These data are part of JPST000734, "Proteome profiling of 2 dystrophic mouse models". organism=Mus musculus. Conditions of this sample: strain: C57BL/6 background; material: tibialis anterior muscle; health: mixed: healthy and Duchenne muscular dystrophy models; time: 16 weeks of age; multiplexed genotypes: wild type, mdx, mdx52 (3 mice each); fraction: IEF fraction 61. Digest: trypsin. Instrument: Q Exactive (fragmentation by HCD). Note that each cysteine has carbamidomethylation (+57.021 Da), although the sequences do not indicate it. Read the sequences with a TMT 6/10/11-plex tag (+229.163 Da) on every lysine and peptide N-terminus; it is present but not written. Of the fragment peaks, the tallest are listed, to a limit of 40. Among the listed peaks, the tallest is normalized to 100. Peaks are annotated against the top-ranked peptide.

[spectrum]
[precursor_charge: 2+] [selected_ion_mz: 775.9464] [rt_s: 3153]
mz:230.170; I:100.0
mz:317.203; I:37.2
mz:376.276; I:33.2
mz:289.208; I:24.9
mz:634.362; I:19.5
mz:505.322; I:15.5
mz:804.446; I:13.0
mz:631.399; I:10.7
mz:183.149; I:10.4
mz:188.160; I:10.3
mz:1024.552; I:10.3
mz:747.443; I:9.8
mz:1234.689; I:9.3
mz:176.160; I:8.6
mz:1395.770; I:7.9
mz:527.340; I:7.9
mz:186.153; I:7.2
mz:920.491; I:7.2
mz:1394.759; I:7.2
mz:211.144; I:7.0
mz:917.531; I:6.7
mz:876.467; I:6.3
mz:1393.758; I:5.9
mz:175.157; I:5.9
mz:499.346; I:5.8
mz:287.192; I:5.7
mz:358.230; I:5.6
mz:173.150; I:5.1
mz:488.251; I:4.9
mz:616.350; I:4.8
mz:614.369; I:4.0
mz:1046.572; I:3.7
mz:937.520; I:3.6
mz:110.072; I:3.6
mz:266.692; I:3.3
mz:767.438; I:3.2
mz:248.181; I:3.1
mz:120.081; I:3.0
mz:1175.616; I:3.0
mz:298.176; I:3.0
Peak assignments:
376.28 y1
505.32 y2
634.36 y3
747.44 y4
937.52 y5
1024.55 y6
1234.69 y8
317.20 b1
527.34 b3
614.37 b4
804.45 b5
917.53 b6
1046.57 b7
1175.62 b8
616.35 y3-H2O
920.49 y5-NH3
289.21 a1
499.35 a3
767.44 parent-NH3++
183.15 int. PL-CO
211.14 int. PL
298.18 int. PLS
488.25 int. PLSW[+3.9949]
230.17 whole tag
Proposed sequence: SPLSW[+3.9949]IEEK, probability 90%
Calculated mass: 1549.8758 Da
Error: +1.6 ppm
Intensity explained: 78%
Backbone bonds with an ion: 7 of 8
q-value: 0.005
Source protein: Biliverdin reductase A (Blvra, Q9CY64)
Position in protein: 210-218
Taxon: Mus musculus